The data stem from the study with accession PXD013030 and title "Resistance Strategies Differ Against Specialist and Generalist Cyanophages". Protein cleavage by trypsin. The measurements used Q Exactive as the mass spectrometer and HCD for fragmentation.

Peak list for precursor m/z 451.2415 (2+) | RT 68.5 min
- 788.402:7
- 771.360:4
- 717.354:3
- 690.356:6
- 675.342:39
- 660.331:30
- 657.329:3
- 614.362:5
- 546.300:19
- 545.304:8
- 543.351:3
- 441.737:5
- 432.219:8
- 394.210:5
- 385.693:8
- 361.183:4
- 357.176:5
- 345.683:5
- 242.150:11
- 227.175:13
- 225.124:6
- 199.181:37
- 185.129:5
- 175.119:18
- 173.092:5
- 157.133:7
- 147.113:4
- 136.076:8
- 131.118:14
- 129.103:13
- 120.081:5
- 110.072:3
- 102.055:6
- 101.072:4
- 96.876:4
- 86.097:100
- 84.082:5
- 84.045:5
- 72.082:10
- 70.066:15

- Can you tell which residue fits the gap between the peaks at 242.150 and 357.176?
  The observed gap, 115.026, agrees with the residue mass of aspartate (D), 115.027.

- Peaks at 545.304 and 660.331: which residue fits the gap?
  For a gap of 115.027, the match is aspartate (D), with residue mass 115.027.

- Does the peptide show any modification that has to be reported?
  No, nothing to report.

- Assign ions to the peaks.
  y1 (175.119); y3 (361.183); y4 (432.219); y5 (545.304); y6 (660.331); b2 (242.150); b3 (357.176); y7-NH3 (771.360); y7-H2O²⁺ (385.693); b2-NH3 (225.124); int LA-CO (157.133); int LA (185.129); Q-NH3 immonium (84.045); L/I immonium (86.097); Q immonium (101.072)

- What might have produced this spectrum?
  LQDLAADR
Confidence: 99%

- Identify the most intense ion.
  Peak m/z 86.097 -> L/I immonium: the immonium ion of leucine or isoleucine.

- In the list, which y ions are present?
  y1, y3, y4, y5 and y6.

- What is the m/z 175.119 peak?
  Peak m/z 175.119 -> y1: the last residue (R), charge 1+.